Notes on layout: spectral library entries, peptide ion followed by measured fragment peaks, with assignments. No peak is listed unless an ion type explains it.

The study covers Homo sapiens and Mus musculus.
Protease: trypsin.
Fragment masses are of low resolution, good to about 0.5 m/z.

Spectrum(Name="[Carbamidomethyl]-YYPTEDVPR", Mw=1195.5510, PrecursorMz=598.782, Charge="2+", mzs=[193.08,272.18,356.18,371.28,384.13,385.20,407.39,589.84,813.48,814.45,925.36], intensities=[0.060,0.012,0.509,0.018,0.208,0.039,0.045,0.022,1.000,0.377,0.011], label=["a1","y2","a2","y3","b2","b2 13C","y7(2+)","precursor-H2O(2+)","y7","y7 13C","b7"])
Chance of being right: 0.85